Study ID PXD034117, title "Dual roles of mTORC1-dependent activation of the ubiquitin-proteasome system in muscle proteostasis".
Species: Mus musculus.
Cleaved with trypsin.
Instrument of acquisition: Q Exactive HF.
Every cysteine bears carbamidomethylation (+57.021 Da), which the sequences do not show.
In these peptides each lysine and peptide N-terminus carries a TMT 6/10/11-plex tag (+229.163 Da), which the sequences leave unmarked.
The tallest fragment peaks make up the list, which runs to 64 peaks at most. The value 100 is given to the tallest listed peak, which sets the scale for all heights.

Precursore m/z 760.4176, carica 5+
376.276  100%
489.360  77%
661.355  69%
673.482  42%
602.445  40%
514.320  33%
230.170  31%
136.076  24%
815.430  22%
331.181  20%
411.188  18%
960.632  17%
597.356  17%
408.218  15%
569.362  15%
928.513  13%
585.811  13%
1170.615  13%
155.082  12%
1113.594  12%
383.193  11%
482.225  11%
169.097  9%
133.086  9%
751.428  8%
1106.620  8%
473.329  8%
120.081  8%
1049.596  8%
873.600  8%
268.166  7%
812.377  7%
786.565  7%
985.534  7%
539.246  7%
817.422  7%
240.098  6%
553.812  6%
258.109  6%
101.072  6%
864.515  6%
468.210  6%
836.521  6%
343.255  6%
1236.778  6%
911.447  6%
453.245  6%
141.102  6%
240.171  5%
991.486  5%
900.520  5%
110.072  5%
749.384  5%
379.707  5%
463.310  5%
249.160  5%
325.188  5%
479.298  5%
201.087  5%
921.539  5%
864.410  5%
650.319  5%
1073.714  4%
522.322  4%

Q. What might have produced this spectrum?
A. LGGGM(+15.99)PGLGQGPPTDAPAVDTAEQVYISSLALLK, probability 99%

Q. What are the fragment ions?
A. {"y1": 376.28, "y2": 489.36, "b5": 661.36, "y4": 673.48, "y3": 602.45, "b4": 514.32, "cleaved tag": 230.17, "immonium Y": 136.08, "b7": 815.43, "internal PPTD": 411.19, "y7": 960.63, "b5-CH4SO": 597.36, "b8": 928.51, "b11": 1170.62, "internal PG": 155.08, "b10": 1113.59, "internal PAVD": 383.19, "internal PPTDA": 482.23, "internal AP": 169.10, "b7-CH4SO": 751.43, "b11-CH4SO": 1106.62, "b10-CH4SO": 1049.60, "y6": 873.60, "internal PGL": 268.17, "y5": 786.57, "b9": 985.53, "internal EQ-H2O": 240.10, "internal EQ": 258.11, "immonium Q": 101.07, "b8-CH4SO": 864.52, "b1": 343.26, "y9": 1236.78, "internal PGLGQ": 453.25, "internal AP-CO": 141.10, "a8": 900.52, "internal PGLG": 325.19, "internal AE": 201.09, "b9-CH4SO": 921.54, "y8": 1073.71}

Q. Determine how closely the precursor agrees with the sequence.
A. By calculation the m/z is 760.4138, which means an error of +5.0 ppm.

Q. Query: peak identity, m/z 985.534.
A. The signal at m/z 985.534 is annotated b9: the first 9 residues (LGGGMPGLG), charge 1+.

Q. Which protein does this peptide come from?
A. 26S proteasome non-ATPase regulatory subunit 14 (Psmd14, O35593), residues 7 to 40.

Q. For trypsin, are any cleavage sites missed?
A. There are none.